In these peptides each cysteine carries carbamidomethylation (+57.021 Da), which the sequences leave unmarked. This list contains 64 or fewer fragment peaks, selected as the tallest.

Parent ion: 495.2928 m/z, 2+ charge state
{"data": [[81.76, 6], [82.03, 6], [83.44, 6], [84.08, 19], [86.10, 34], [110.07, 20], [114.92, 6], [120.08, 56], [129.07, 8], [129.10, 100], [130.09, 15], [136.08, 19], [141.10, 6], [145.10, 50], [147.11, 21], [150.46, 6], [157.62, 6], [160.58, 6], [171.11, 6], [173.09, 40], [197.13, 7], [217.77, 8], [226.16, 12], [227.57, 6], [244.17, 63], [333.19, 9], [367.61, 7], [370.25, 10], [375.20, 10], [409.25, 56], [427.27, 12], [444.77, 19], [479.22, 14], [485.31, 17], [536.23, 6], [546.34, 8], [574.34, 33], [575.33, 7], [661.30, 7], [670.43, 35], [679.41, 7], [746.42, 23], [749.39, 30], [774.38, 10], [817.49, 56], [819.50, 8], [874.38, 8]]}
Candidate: TAFGKGALPK - 99%
PTMs: none | Molecular formula: C46H76N12O12 | Theoretical neutral mass: 988.5706 Da | Precursor mass error: +0.5 ppm | Intensity explained: 70% | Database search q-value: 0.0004
Annotated peaks:
ion	m/z
y1	147.11
y2	244.17
y5	485.31
y7	670.43
y8	817.49
y8²⁺	409.25
y9²⁺	444.77
b2	173.09
b8	746.42
y1-H2O	129.10
y1-NH3	130.09
y2-H2O	226.16
a2	145.10
internal GA	129.07
internal FGK	333.19
internal KGAL	370.25
imm. K-NH3	84.08
imm. L/I	86.10
imm. F	120.08

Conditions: The sample was obtained from Prevotella intermedia ATCC 25611 = DSM 20706. Sample details: strain: ATCC 25611. Protease used: trypsin. Note that the instrument was Orbitrap Fusion Lumos.